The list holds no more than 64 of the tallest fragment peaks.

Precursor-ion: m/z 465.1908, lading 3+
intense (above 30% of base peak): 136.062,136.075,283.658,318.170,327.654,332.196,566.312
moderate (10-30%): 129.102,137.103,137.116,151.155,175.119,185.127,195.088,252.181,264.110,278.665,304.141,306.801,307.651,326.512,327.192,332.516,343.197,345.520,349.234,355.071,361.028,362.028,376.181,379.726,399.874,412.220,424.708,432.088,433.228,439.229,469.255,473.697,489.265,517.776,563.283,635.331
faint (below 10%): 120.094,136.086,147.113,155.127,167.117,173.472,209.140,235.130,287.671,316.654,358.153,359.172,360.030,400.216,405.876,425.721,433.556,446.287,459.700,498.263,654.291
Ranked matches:
1) YGHS(+79.97)K(+8.01)S(+79.97)PHFR(+10.01) | near certain
Molecular formula: C43[13C]12H80N12[15N]6O20P2
Calculated mass: 1392.5496 Da
Precursor error: +0.7 ppm
Intensity explained: 34%
Taxon: Homo sapiens
Precursor neutral mass: 1392.551 Da
Residues whose order the peaks leave open: Y1-H3, S4-S6
Annotated peaks: 136.075 [Imm-Y], 167.117 [y1-H2O], 185.127 [y1], 235.130 [y3++], 283.658 [y4++], 318.170 [y5-H3PO4++], 332.196 [y2], 358.153 [b3], 469.255 [y3], 563.283 [b5-H3PO4], 566.312 [y4], 635.331 [y5-H3PO4]

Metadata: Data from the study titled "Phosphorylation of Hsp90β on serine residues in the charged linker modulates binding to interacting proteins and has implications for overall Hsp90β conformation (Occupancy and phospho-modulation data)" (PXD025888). Source species: Homo sapiens. For these measurements the instrument was Orbitrap Fusion.